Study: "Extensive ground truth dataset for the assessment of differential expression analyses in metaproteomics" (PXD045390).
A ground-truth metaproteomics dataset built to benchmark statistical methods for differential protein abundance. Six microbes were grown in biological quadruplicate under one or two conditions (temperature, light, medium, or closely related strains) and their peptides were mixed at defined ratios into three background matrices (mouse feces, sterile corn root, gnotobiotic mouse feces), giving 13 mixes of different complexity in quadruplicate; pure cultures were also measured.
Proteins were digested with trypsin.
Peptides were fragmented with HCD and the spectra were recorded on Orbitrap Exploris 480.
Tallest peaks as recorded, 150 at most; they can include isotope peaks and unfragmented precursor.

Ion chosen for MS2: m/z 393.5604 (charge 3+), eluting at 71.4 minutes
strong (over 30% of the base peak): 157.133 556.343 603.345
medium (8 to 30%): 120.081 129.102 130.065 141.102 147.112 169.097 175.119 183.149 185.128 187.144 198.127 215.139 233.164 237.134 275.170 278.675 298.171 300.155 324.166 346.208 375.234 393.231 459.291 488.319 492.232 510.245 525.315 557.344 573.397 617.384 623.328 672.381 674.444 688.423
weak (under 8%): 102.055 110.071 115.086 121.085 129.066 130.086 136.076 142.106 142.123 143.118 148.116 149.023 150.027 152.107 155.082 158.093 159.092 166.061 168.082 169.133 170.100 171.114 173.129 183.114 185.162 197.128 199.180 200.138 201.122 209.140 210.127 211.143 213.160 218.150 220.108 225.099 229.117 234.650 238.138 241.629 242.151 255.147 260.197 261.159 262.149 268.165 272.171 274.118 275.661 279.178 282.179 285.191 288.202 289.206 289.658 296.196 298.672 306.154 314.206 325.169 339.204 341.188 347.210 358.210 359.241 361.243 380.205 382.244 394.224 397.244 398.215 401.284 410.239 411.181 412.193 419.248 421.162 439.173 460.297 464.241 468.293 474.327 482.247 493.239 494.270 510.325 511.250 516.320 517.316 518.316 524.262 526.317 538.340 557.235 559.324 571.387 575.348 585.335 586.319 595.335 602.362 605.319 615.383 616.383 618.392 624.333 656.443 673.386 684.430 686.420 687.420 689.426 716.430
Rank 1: VHSWLPLAGAK [99%]
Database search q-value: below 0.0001
Observed mass: 1177.659 Da
Residues whose order the peaks leave open: V1-H2
Peaks accounted for: 556.343 [y6], 346.208 [y4], 237.134 [b2], 129.102 [y1-H2O], 147.112 [y1], 623.328 [b5], 459.291 [y5], 278.675 [y6²⁺], 275.170 [y3], 324.166 [b3], 557.344 [y6+i], 492.232 [b4-H2O], 510.245 [b4], 201.122 [y2-NH3], 130.086 [y1-NH3], 110.071 [immonium H], 624.333 [b5+i], 306.154 [b3-H2O], 218.150 [y2], 482.247 [a4], 347.210 [y4+i], 279.178 [y6²⁺+i], 339.204 [int. PLAG], 410.239 [int. PLAGA], 460.297 [y5+i], 595.335 [a5], 605.319 [b5-H2O], 159.092 [immonium W], 511.250 [b4+i], 242.151 [int. LAG], 238.138 [b2+i], 493.239 [b4-H2O+i], 209.140 [a2], 200.138 [y2-H2O], 148.116 [y1+i], 524.262 [int. HSWL], 282.179 [int. PLA], 325.169 [b3+i]